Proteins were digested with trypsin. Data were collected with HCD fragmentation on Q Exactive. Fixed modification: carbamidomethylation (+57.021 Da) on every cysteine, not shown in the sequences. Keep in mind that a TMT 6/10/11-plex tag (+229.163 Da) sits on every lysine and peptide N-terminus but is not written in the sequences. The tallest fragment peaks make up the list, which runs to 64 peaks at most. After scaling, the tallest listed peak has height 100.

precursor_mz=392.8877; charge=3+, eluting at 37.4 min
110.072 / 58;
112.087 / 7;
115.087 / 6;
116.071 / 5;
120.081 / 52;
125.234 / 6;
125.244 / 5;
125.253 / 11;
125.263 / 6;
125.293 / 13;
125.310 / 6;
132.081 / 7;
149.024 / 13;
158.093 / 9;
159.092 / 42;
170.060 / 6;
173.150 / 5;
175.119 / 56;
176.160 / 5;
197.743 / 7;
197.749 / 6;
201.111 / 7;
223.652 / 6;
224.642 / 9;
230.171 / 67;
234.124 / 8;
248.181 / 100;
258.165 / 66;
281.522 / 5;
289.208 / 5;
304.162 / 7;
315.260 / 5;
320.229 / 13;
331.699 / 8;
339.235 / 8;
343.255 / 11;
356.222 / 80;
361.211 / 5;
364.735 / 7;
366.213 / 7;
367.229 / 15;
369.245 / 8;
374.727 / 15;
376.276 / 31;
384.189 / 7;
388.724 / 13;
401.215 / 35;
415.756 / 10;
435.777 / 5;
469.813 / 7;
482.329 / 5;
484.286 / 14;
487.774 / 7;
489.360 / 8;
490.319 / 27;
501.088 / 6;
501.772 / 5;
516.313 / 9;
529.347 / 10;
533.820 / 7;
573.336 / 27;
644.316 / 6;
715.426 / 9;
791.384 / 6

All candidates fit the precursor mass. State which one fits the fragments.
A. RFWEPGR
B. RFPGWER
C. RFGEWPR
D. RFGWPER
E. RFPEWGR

RFGWPER, candidate D. b and y ions matched: 4 for A, 5 for B, 4 for C, 8 for D and 4 for E.

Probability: 0.98
Marked peaks: y1 +R (175.119) | y2 +E (304.162) | y3 +P (401.215) | y3(2+) (201.111) | y5 +GW (644.316) | y6 +F (791.384) | b4(2+) (388.724) | b6(2+) +PE (501.772) | y1-NH3 (158.093) | y3-NH3 (384.189) | b2-NH3 (516.313) | b3-NH3 (573.336) | imm R-NH3 (112.087) | imm F (120.081) | imm W (159.092) | whole tag (230.171)